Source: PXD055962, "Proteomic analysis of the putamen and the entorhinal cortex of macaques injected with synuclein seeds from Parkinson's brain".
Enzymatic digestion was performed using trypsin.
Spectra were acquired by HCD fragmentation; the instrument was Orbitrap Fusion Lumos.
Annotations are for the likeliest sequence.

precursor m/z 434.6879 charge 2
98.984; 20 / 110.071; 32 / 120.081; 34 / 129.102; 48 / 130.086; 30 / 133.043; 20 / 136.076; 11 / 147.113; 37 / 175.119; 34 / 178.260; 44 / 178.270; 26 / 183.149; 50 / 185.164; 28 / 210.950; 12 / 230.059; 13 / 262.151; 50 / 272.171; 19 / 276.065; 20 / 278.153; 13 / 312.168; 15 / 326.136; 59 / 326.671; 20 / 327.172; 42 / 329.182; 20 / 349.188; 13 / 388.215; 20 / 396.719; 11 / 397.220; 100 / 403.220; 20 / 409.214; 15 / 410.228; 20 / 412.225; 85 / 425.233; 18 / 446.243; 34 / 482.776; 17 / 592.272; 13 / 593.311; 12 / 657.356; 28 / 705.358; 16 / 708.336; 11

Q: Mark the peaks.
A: 120.08 imm. F | 129.10 y1-H2O | 130.09 y1-NH3 | 133.04 a1 | 147.11 y1 | 276.07 b2 | 278.15 y2 | 349.19 y3 | 446.24 y4 | 593.31 y5 | 708.34 y6

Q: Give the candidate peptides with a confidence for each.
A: C[+57.0215]DFPAMK [firm, 99%]